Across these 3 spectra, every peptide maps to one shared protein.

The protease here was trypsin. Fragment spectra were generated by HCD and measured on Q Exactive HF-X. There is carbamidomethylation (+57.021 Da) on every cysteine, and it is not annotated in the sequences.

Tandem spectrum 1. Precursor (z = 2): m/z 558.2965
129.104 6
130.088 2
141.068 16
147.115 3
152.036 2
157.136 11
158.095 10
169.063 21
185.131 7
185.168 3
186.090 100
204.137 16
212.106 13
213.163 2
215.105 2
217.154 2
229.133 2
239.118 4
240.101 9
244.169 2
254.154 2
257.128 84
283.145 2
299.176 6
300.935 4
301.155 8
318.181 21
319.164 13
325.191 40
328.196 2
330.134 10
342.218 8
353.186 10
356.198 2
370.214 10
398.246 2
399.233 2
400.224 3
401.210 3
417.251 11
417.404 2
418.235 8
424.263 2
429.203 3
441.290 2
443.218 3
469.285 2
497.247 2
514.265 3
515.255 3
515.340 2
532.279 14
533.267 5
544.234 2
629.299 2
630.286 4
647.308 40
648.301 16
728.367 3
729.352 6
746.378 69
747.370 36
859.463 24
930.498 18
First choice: ANALVDDVNGK 0.99
Marked peaks: {"b2": 186.090, "b3": 257.128, "y7": 746.378, "y6": 647.308, "y8": 859.463, "y3": 318.181, "b2-NH3": 169.063, "y9": 930.498, "y2": 204.137, "y5": 532.279, "y4": 417.251, "AL-CO internal": 157.136, "b4": 370.214, "a2": 158.095, "b4-NH3": 353.186, "VDD internal": 330.134, "b3-NH3": 240.101, "y3-NH3": 301.155, "a4": 342.218, "AL internal": 185.131, "NAL internal": 299.176, "y7-NH3": 729.352, "y1-H2O": 129.104, "y6-NH3": 630.286, "b3-H2O": 239.118, "y1": 147.115, "y4-NH3": 400.224, "VDDV internal": 429.203, "y5-H2O": 514.265, "LVDD internal": 443.218, "y7-H2O": 728.367, "y5-NH3": 515.255, "LV-CO internal": 185.168, "a5": 441.290, "y6-H2O": 629.299, "LV internal": 213.163, "a3": 229.133, "NALV internal": 398.246, "y1-NH3": 130.088, "VD internal": 215.105, "b5": 469.285}

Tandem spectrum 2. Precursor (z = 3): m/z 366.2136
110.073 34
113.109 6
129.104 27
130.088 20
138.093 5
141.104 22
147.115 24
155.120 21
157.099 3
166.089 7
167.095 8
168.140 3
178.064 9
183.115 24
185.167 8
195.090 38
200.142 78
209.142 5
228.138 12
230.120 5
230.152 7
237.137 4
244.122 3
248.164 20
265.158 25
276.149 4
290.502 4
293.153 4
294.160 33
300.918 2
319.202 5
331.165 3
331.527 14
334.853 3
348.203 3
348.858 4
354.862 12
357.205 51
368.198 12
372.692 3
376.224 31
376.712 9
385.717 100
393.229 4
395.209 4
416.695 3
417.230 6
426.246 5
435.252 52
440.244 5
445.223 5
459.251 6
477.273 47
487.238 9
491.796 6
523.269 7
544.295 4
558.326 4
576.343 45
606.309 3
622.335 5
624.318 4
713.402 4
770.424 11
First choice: NLVGHVTGATK 0.99
Marked peaks: {"y8++": 385.717, "a2": 200.142, "y9++": 435.252, "y7++": 357.205, "y5": 477.273, "y6": 576.343, "GH internal": 195.090, "immonium H": 110.073, "VGH internal": 294.160, "y4": 376.224, "y1-H2O": 129.104, "y1": 147.115, "y2": 248.164, "y1-NH3": 130.088, "b2": 228.138, "y8": 770.424, "y8-H2O++": 376.712, "GH-CO internal": 167.095, "y2-H2O": 230.152, "y10++": 491.796, "y3": 319.202, "HV-CO internal": 209.142, "y9-H2O++": 426.246, "HV internal": 237.137, "y9+++": 290.502, "VGHV internal": 393.229, "GHVT internal": 395.209, "y6-H2O": 558.326, "y7": 713.402, "VG internal": 157.099, "TGAT internal": 331.165, "y7-H2O++": 348.203}

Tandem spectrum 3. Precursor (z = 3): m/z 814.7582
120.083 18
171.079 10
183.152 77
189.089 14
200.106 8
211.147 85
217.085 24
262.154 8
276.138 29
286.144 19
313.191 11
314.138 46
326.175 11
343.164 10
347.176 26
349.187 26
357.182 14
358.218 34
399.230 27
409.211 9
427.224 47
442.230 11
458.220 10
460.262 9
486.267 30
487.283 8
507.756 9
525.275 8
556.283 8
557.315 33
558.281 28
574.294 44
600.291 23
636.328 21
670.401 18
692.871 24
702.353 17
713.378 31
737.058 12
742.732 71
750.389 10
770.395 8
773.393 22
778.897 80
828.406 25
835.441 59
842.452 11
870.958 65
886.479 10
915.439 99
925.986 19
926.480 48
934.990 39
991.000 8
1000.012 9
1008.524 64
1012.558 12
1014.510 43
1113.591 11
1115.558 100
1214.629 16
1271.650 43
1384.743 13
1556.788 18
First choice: TDPLFQAIGDLGVTVSDLNHSSR 0.99
Marked peaks: {"y10": 1115.558, "y8": 915.439, "PL internal": 211.147, "y15++": 778.897, "PL-CO internal": 183.152, "y21+++": 742.732, "y17++": 870.958, "y19++": 1008.524, "y16++": 835.441, "b9-NH3": 926.480, "b4": 427.224, "b3": 314.138, "b5": 574.294, "y12": 1271.650, "y9": 1014.510, "y18++": 934.990, "PLF internal": 358.218, "PLFQA internal": 557.315, "y6": 713.378, "FQ internal": 276.138, "y10++": 558.281, "a4": 399.230, "FQA internal": 347.176, "y3": 349.187, "y7": 828.406, "b2": 217.085, "y13++": 692.871, "y5": 600.291, "b7": 773.393, "y12++": 636.328, "a3": 286.144, "y18-H2O++": 925.986, "PLFQAI internal": 670.401, "y15": 1556.788, "immonium F": 120.083, "b6": 702.353, "y11": 1214.629, "a2": 189.089, "AIGD internal": 357.182, "y13": 1384.743, "DPL internal": 326.175, "QAI internal": 313.191, "y21++": 1113.591, "DLN internal": 343.164, "y14++": 750.389, "b8": 886.479, "y8++": 458.220, "LFQA internal": 460.262, "y9++": 507.756, "y19-NH3++": 1000.012, "b4-H2O": 409.211, "b5-H2O": 556.283, "QA internal": 200.106, "y2": 262.154}

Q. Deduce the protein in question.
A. DUF948 domain-containing protein (RAK27_06810, A0AAW9JXK2, Carnobacterium maltaromaticum).

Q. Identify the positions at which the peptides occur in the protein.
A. ANALVDDVNGK (68-78), TDPLFQAIGDLGVTVSDLNHSSR (82-104), NLVGHVTGATK (105-115).

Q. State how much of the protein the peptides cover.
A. The covered part amounts to 45 of 147 residues (31%).